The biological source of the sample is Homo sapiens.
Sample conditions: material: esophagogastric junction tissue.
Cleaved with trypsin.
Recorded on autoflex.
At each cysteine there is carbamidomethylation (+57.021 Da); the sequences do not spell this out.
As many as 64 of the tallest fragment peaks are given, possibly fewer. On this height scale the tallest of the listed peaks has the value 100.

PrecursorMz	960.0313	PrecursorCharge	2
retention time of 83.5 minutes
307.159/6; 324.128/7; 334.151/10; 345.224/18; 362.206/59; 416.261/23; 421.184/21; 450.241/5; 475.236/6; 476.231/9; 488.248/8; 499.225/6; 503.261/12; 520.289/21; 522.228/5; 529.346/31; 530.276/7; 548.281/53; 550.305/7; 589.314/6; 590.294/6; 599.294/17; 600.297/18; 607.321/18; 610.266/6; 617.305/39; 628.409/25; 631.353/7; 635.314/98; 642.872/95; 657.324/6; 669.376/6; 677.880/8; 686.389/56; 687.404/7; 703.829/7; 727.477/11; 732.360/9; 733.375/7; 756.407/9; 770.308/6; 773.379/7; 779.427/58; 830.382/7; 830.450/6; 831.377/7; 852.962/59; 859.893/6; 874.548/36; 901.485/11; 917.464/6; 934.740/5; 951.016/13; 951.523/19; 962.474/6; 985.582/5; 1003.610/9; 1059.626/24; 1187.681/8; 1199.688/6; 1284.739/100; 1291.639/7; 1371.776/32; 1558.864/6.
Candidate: TIFWSPQGQFVVLAGLR (99%)
Modifications: none | Elemental formula: C92H139N23O22 | Bonds covered: 13 of 16 | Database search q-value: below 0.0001 | Organism: Homo sapiens | Neutral mass: 1918.048 Da | Residues the ladder does not order: T1-I2, G15-R17
Ions assigned:
307.159/6 = unassigned; 324.128/7 = unassigned; 334.151/10 = internal-FW; 345.224/18 = y3+; 362.206/59 = b3+; 416.261/23 = y4+; 421.184/21 = internal-FWS; 450.241/5 = unassigned; 475.236/6 = unassigned; 476.231/9 = unassigned; 488.248/8 = unassigned; 499.225/6 = internal-WSPQ; 503.261/12 = unassigned; 520.289/21 = a4+; 522.228/5 = unassigned; 529.346/31 = y5+; 530.276/7 = b4-H2O+; 548.281/53 = b4+; 550.305/7 = unassigned; 589.314/6 = unassigned; 590.294/6 = unassigned; 599.294/17 = unassigned; 600.297/18 = unassigned; 607.321/18 = a5+; 610.266/6 = unassigned; 617.305/39 = b5-H2O+; 628.409/25 = y6+; 631.353/7 = unassigned; 635.314/98 = b5+; 642.872/95 = y12++; 657.324/6 = unassigned; 669.376/6 = unassigned; 677.880/8 = y13-NH3++; 686.389/56 = y13++; 687.404/7 = unassigned; 703.829/7 = unassigned; 727.477/11 = y7+; 732.360/9 = b6+; 733.375/7 = unassigned; 756.407/9 = unassigned; 770.308/6 = unassigned; 773.379/7 = unassigned; 779.427/58 = y14++; 830.382/7 = unassigned; 830.450/6 = unassigned; 831.377/7 = unassigned; 852.962/59 = y15++; 859.893/6 = unassigned; 874.548/36 = y8+; 901.485/11 = unassigned; 917.464/6 = b8+; 934.740/5 = unassigned; 951.016/13 = precursor-H2O++; 951.523/19 = precursor-NH3++; 962.474/6 = unassigned; 985.582/5 = y9-NH3+; 1003.610/9 = unassigned; 1059.626/24 = y10+; 1187.681/8 = y11+; 1199.688/6 = unassigned; 1284.739/100 = y12+; 1291.639/7 = b11+; 1371.776/32 = y13+; 1558.864/6 = unassigned.